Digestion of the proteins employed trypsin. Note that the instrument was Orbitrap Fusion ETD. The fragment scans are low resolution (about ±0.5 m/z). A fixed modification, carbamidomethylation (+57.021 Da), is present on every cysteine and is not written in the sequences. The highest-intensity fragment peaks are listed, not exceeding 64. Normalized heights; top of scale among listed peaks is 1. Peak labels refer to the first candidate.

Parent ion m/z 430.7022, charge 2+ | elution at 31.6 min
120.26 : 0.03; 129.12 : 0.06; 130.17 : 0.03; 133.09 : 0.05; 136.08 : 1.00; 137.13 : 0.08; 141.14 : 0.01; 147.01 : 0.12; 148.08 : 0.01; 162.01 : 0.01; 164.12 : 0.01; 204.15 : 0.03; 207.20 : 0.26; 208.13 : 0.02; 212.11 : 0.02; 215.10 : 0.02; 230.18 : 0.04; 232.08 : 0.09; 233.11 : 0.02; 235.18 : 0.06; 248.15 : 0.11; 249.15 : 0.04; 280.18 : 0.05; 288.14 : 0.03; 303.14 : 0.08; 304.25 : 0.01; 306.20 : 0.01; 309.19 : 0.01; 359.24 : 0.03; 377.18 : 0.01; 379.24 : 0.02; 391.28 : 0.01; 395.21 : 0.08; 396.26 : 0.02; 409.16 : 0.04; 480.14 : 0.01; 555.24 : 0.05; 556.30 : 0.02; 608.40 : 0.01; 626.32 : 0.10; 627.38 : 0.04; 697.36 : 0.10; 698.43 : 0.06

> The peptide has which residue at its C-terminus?
Lysine, i.e. K.

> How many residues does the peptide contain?
Number of residues: 7.

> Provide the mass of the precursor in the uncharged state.
The m/z less the proton mass (1.00728), all multiplied by 2, is 859.390 Da.

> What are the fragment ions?
147.01 (y1) | 248.15 (y2) | 395.21 (y3) | 555.24 (y4) | 626.32 (y5) | 697.36 (y6) | 235.18 (b2) | 129.12 (y1-H2O) | 230.18 (y2-H2O) | 288.14 (b3-H2O) | 207.20 (a2) | 396.26 (y3 isotope) | 556.30 (y4 isotope) | 627.38 (y5 isotope) | 698.43 (y6 isotope)

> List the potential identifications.
YAACFTK
Certainty: firm

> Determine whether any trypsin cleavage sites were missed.
No missed sites.